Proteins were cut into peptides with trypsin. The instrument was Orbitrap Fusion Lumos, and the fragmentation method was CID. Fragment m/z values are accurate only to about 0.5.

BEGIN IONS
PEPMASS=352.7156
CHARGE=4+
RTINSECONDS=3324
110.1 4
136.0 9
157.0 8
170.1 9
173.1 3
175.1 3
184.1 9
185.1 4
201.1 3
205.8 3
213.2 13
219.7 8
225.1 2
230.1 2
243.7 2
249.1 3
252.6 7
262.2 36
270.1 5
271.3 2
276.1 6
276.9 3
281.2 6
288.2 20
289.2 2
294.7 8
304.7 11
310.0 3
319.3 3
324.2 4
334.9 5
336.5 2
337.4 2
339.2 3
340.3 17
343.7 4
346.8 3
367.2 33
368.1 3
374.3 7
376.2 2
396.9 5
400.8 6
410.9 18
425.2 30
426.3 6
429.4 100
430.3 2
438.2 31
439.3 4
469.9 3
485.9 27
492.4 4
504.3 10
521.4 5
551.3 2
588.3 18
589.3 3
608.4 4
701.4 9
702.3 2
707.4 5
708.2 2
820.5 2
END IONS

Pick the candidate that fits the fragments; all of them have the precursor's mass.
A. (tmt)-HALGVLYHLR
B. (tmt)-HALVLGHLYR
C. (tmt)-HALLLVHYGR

The peptide is (tmt)-HALGVLYHLR (A). A count of matched b and y ions gives 25 for A, 16 for B and 13 for C.

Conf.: secure
Peak identities: Imm-H (110.1), Imm-Y (136.0), y1 (175.1), b1^2+ (184.1), y3^2+ (213.2), b2^2+ (219.7), y2-18 (270.1), b3^2+ (276.1), y2 (288.2), b4^2+ (304.7), a1 (339.2), b1 (367.2), b1 isotope (368.1), y6^2+ (400.8), b6^2+ (410.9), y3 (425.2), y3 isotope (426.3), y7^2+ (429.4), b2 (438.2), b2 isotope (439.3), y8^2+ (485.9), b7^2+ (492.4), y9^2+ (521.4), y4 (588.3), y4 isotope (589.3), y5 (701.4), y5 isotope (702.3), b5 (707.4), b5 isotope (708.2), b6 (820.5)